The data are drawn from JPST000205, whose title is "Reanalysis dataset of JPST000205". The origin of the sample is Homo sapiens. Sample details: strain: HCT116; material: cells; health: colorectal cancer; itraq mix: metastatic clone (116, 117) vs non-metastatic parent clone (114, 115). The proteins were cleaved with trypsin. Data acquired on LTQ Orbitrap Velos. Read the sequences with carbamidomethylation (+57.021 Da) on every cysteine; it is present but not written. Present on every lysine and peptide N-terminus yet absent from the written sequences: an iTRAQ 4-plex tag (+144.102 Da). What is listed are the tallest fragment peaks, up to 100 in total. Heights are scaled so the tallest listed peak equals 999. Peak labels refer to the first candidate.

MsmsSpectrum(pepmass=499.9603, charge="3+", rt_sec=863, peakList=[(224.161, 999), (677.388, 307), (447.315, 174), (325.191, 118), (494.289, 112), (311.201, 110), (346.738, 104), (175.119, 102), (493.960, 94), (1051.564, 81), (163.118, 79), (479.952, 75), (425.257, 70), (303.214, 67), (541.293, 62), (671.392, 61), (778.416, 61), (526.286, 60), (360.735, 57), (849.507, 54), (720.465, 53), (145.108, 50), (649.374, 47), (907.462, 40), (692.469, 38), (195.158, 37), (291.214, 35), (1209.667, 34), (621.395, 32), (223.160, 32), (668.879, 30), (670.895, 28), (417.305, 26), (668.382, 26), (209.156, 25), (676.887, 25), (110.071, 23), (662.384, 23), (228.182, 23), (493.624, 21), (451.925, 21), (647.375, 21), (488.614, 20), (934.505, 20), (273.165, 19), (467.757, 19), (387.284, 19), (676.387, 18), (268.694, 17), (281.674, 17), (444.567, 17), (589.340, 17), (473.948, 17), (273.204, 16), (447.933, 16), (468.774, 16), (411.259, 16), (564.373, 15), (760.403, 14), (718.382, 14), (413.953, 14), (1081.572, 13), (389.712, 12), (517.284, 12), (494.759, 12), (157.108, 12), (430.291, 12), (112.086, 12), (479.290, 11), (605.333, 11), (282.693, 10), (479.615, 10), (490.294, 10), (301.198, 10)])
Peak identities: 175.119 (y1); 447.315 (y2); 224.161 (y2++); 281.674 (y3++); 649.374 (y4); 325.191 (y4++); 778.416 (y5); 389.712 (y5++); 934.505 (y7); 467.757 (y7++); 1081.572 (y8); 541.293 (y8++); 417.305 (b1); 209.156 (b1++); 564.373 (b2); 282.693 (b2++); 621.395 (b3); 311.201 (b3++); 720.465 (b4); 360.735 (b4++); 849.507 (b5); 425.257 (b5++); 468.774 (b6++); 1051.564 (b7); 526.286 (b7++); 662.384 (b8++); 157.108 (y1-H2O); 430.291 (y2-NH3); 273.165 (y3-NH3++); 760.403 (y5-H2O); 517.284 (b7-H2O++); 692.469 (a4); 493.960 (prec-H2O+++); 494.289 (prec-NH3+++); 112.086 (imm. R-NH3); 145.108 (whole tag)
Leading candidate: KFGVESDKR (prob. 0.99)
Mass error: -5.7 ppm | Bonds covered: 8 of 8 | Source protein: Pericentriolar material 1 protein (PCM1, Q15154) | Species: Homo sapiens | Order not fixed by the main ion series: none